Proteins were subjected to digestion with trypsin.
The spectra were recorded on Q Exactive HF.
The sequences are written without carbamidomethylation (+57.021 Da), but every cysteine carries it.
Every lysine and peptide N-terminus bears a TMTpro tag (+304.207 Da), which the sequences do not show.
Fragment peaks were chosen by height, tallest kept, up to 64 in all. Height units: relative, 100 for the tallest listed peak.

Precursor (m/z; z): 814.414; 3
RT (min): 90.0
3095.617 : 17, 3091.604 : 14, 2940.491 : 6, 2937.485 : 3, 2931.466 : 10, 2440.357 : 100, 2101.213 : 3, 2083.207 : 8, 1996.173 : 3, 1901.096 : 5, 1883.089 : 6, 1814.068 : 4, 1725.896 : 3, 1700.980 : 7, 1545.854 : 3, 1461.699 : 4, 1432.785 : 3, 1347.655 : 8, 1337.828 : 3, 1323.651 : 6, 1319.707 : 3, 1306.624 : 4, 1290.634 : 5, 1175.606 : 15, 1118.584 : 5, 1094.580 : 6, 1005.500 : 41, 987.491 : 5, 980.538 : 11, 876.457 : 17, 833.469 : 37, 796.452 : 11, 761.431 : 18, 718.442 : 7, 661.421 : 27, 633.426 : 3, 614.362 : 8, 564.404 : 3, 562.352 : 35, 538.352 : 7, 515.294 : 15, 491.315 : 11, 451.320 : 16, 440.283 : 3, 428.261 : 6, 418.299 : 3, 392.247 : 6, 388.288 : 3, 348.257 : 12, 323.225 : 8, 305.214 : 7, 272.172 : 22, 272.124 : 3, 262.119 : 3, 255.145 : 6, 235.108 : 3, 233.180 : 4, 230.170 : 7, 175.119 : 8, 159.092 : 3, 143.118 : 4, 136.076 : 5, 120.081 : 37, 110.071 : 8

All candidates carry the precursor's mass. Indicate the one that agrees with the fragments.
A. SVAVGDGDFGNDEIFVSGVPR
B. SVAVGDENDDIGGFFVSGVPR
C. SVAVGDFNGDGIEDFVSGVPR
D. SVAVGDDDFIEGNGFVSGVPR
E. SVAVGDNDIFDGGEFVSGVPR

Answer: C
Matched b and y ions by option: 15 for A, 13 for B, 22 for C, 13 for D and 13 for E.

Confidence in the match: secure
Assigned peaks: 120.081 (imm(F)), 175.119 (y1), 255.145 (y2-NH3), 262.119 (internal FN), 272.124 (internal VGD), 272.172 (y2), 305.214 (intact tag), 392.247 (b1), 428.261 (y4), 491.315 (b2), 515.294 (y5), 562.352 (b3), 614.362 (y6), 633.426 (a4), 661.421 (b4), 718.442 (b5), 761.431 (y7), 833.469 (b6), 876.457 (y8), 980.538 (b7), 987.491 (y9-H2O), 1005.500 (y9), 1094.580 (b8), 1118.584 (y10), 1175.606 (y11), 1290.634 (y12), 1306.624 (b11-NH3), 1323.651 (b11), 1347.655 (y13), 1461.699 (y14)